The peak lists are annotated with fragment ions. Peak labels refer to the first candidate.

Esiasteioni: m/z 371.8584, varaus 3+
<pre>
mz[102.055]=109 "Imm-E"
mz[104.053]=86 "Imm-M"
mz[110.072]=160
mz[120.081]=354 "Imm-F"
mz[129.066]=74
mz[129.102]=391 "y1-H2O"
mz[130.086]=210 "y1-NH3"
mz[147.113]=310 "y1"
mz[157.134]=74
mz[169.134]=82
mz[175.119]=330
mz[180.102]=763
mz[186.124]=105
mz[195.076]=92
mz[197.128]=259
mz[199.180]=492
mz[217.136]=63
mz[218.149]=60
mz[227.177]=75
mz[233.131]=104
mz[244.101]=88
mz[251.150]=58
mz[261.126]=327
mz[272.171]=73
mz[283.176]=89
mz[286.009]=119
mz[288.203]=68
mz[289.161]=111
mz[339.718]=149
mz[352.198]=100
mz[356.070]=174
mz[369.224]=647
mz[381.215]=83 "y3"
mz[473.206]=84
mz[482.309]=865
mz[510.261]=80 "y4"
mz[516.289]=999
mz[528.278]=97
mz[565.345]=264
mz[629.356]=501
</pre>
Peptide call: SSK(cam)IMESFK (20%); SSKIM(cam)ESFK (15%)
The peaks do not settle the modification site.

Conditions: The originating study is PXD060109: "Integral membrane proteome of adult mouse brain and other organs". Sampled organism(s): Mus musculus. Recorded for this sample: genotype: wild type; material: kidney; extract: integral membrane fraction (carbonate-extracted); time: adult. The peptides result from digestion with trypsin.